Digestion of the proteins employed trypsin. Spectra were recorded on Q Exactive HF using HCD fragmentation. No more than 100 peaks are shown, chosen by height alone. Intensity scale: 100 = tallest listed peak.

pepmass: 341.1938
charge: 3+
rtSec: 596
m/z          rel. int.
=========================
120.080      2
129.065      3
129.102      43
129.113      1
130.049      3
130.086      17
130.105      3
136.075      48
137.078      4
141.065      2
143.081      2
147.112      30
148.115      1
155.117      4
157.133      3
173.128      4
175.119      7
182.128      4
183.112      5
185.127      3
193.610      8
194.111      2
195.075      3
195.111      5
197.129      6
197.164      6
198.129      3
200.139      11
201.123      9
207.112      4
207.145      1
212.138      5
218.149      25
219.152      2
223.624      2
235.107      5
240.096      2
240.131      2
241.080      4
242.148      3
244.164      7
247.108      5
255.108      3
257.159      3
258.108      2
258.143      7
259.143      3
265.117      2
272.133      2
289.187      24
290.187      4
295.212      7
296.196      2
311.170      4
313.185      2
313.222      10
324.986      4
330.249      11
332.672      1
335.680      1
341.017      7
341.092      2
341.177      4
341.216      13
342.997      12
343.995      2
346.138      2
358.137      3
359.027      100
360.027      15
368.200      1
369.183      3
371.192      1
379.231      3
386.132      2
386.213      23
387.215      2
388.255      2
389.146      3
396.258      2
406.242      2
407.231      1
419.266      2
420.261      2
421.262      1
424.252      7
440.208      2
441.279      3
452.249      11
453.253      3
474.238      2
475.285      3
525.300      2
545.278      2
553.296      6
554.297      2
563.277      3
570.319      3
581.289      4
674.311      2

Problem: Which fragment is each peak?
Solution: [(129.102, "y(1)-H2O"), (130.086, "y(1)-NH3"), (136.075, "Imm-Y"), (137.078, "Imm-Y iso1"), (147.112, "y(1)"), (148.115, "y(1) iso1"), (182.128, "b(2)-H2O"), (183.112, "b(2)-NH3"), (200.139, "b(2)"), (201.123, "y(2)-NH3"), (212.138, "b(4)-H2O²⁺"), (218.149, "y(2)"), (219.152, "y(2) iso1"), (289.187, "y(3)"), (295.212, "b(3)-H2O"), (296.196, "b(3)-NH3"), (313.185, "int ALQ"), (313.222, "b(3)"), (371.192, "int LQE"), (424.252, "b(4)-NH3"), (441.279, "b(4)"), (452.249, "y(4)"), (453.253, "y(4) iso1"), (553.296, "b(5)-NH3"), (554.297, "b(5)-NH3 iso1"), (563.277, "y(5)-H2O"), (570.319, "b(5)"), (581.289, "y(5)")]

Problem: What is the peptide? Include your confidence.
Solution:
- KALQEYAAK (0.99)

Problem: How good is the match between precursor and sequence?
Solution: The deviation from the calculated m/z of 341.1941 is -0.8 ppm.

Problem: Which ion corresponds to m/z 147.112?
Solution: m/z 147.112 is labelled y(1), which refers to the last residue (K), charge 1+.